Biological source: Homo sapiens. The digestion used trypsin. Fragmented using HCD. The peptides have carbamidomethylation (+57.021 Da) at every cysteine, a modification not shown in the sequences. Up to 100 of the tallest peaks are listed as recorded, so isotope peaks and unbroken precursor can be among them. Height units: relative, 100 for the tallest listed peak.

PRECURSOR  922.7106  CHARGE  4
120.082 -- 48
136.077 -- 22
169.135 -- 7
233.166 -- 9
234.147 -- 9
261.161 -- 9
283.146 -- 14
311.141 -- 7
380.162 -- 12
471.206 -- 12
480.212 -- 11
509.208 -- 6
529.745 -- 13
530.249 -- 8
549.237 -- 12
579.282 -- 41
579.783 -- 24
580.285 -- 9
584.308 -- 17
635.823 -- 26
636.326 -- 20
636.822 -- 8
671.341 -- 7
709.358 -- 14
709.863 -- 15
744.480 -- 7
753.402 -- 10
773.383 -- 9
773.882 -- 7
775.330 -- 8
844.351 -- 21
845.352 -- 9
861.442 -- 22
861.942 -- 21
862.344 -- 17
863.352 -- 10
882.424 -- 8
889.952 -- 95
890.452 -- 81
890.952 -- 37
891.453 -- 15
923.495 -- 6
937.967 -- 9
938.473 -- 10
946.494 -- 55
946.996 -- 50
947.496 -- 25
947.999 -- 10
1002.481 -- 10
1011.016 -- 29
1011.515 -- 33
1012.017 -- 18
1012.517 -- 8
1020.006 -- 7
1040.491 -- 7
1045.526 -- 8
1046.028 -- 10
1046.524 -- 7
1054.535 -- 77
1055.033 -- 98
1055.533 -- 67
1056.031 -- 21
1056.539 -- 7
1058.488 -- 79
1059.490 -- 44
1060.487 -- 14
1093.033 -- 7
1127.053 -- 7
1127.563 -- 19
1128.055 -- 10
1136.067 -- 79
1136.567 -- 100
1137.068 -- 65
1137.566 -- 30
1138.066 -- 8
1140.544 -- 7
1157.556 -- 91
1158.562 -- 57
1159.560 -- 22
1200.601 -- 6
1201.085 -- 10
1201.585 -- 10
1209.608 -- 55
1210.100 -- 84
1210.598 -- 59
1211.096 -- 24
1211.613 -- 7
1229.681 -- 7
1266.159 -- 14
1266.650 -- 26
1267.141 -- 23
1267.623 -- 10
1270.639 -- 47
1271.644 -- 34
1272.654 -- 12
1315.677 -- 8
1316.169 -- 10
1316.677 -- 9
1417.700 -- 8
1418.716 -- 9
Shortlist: {"YPSSNPESPVVIFYSEIGSEEFSNFHRQLISK": 0.70, "PYSSNPESPVVIFYSEIGSEEFSNFHRQLISK": 0.30}
The order of two neighbouring residues is in doubt.
Neutral mass: 3686.813 Da
Assignments (best match): 234.147 y(2) | 744.480 y(6) | 1229.681 y(10) | 753.402 y(12)++ | 861.442 y(14)++ | 889.952 y(15)++ | 946.494 y(16)++ | 1011.016 y(17)++ | 1054.535 y(18)++ | 1136.067 y(19)++ | 1209.608 y(20)++ | 1315.677 y(22)++ | 549.237 b(5) | 775.330 b(7) | 1058.488 b(10) | 1157.556 b(11) | 1270.639 b(12) | 1417.700 b(13) | 1045.526 y(18)-H2O++ | 1127.053 y(19)-H2O++ | 1127.563 y(19)-NH3++ | 1200.601 y(20)-H2O++ | 1201.085 y(20)-NH3++ | 844.351 b(8)-H2O | 233.166 internal IF-CO | 261.161 internal IF | 283.146 internal FY-CO | 311.141 internal FY | 120.082 immonium F | 136.077 immonium Y | 845.352 b(8)-H2O isotope | 861.942 y(14)++ isotope | 890.452 y(15)++ isotope | 890.952 y(15)++ 2nd isotope | 891.453 y(15)++ 3rd isotope | 946.996 y(16)++ isotope | 947.496 y(16)++ 2nd isotope | 947.999 y(16)++ 3rd isotope | 1011.515 y(17)++ isotope | 1012.017 y(17)++ 2nd isotope | 1012.517 y(17)++ 3rd isotope | 1046.028 y(18)-H2O++ isotope | 1046.524 y(18)-H2O++ 2nd isotope | 1055.033 y(18)++ isotope | 1055.533 y(18)++ 2nd isotope | 1056.031 y(18)++ 3rd isotope | 1059.490 b(10) isotope | 1060.487 b(10) 2nd isotope | 1128.055 y(19)-NH3++ isotope | 1136.567 y(19)++ isotope | 1137.068 y(19)++ 2nd isotope | 1137.566 y(19)++ 3rd isotope | 1158.562 b(11) isotope | 1159.560 b(11) 2nd isotope | 1201.585 y(20)-NH3++ isotope | 1210.100 y(20)++ isotope | 1210.598 y(20)++ 2nd isotope | 1211.096 y(20)++ 3rd isotope | 1271.644 b(12) isotope | 1272.654 b(12) 2nd isotope | 1316.169 y(22)++ isotope | 1316.677 y(22)++ 2nd isotope | 1418.716 b(13) isotope